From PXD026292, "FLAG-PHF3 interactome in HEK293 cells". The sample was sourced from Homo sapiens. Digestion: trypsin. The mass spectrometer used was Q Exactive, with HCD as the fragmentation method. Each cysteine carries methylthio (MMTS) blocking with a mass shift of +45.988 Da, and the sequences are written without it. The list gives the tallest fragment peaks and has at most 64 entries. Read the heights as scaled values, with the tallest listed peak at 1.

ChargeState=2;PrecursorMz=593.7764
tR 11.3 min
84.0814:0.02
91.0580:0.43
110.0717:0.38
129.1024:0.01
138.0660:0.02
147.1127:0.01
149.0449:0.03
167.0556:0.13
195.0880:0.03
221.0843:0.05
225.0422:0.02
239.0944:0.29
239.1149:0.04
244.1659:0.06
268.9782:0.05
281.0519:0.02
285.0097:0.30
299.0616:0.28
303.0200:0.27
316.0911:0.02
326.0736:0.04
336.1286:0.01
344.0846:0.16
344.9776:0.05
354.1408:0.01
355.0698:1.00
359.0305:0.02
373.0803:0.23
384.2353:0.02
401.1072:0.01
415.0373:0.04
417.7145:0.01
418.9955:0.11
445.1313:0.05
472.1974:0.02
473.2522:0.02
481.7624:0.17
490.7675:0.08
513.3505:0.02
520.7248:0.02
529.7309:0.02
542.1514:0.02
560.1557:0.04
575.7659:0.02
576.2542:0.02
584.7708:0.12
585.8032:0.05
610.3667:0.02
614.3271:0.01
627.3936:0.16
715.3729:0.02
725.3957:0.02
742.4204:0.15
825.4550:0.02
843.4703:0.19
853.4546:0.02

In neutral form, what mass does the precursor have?
Neutral mass: 1185.538 Da; formula: (m/z − 1.00728) × 2.

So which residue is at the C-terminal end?
Lysine (K).

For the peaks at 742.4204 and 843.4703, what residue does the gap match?
A gap of 101.0499 fits threonine (T), residue mass 101.0477.

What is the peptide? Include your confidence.
1) CGHTN[+0.9840]NLRPK - 0.99

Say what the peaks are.
84.0814 immonium K-NH3, 110.0717 immonium H, 129.1024 y1-H2O, 147.1127 y1, 244.1659 y2, 316.0911 a3, 326.0736 b3-H2O, 336.1286 internal HTN[+0.9840]-H2O, 344.0846 b3, 354.1408 internal HTN[+0.9840], 384.2353 internal NLR, 445.1313 b4, 472.1974 b8++, 481.7624 y8-H2O++, 490.7675 y8++, 513.3505 y4, 520.7248 b9++, 542.1514 b5-H2O, 560.1557 b5, 584.7708 p-H2O++, 610.3667 y5-NH3, 627.3936 y5, 725.3957 y6-NH3, 742.4204 y6, 825.4550 y7-H2O, 843.4703 y7

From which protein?
Ubiquitin-ribosomal protein eL40 fusion protein (UBA52, P62987), residues 115 to 124.

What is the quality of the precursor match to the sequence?
Expected m/z 593.7764; deviation 0.0 ppm.

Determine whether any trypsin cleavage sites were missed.
None were missed.